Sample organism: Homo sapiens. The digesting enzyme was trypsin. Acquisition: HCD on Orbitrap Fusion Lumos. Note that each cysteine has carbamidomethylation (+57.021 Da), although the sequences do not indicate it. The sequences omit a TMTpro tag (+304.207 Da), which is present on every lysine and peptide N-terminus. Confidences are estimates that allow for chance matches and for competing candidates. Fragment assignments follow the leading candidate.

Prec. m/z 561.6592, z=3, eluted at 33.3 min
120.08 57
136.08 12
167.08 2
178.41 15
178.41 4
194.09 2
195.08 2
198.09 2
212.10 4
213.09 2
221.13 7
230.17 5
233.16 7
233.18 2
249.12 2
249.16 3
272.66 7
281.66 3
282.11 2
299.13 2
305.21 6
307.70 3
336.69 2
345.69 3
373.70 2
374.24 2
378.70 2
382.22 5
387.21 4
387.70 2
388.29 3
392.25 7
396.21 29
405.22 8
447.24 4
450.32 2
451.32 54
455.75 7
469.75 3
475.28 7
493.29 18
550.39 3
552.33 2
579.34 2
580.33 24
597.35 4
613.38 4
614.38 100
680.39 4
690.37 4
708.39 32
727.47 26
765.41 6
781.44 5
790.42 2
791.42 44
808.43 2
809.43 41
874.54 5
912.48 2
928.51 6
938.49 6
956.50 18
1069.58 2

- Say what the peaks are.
  451.32 -> y1 +K; 614.38 -> y2 +Y; 307.70 -> y2 2+; 727.47 -> y3 +I; 874.54 -> y4 +F; 392.25 -> b1 +S; 493.29 -> b2 +T; 580.33 -> b3 +S; 708.39 -> b4 +Q; 809.43 -> b5 +T; 956.50 -> b6 +F; 1069.58 -> b7 +I; 597.35 -> y2-NH3; 475.28 -> b2-H2O; 690.37 -> b4-H2O; 791.42 -> b5-H2O; 938.49 -> b6-H2O; 680.39 -> a4; 781.44 -> a5; 928.51 -> a6; 221.13 -> internal-TF-CO; 249.12 -> internal-TF; 120.08 -> immonium F; 136.08 -> immonium Y; 305.21 -> whole tag

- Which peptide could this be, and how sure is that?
  STSQTFIYK
Conf.: firm

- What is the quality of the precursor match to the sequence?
  The deviation from the calculated m/z of 561.6585 is +1.3 ppm.

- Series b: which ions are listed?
  b1, b2, b3, b4, b5, b6 and b7.